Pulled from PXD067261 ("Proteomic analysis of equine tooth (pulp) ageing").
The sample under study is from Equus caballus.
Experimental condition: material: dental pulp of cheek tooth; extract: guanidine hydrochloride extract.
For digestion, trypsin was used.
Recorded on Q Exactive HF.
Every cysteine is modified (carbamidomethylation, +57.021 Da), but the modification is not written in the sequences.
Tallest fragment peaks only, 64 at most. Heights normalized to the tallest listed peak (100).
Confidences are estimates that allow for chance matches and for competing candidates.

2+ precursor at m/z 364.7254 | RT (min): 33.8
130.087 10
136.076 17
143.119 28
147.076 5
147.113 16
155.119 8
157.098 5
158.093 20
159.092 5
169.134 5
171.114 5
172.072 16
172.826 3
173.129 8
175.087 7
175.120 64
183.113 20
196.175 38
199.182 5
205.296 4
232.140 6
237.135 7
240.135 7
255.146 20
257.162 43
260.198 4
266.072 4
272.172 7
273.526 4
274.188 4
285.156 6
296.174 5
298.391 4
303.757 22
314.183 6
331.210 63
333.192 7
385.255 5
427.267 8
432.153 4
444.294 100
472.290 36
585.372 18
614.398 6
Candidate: GGGLLGVR - 0.99
Cleavages seen: 6 of 7
Protein's organism: Equus caballus
Specificity: one end was not made by the enzyme
Order not fixed by the main ion series: none
Fragment ions: 175.120 y1, 274.188 y2, 331.210 y3, 444.294 y4, 614.398 y6, 172.072 b3, 285.156 b4, 158.093 y1-NH3, 257.162 y2-NH3, 314.183 y3-NH3, 427.267 y4-NH3, 143.119 GL-CO internal, 157.098 GV internal, 171.114 GL internal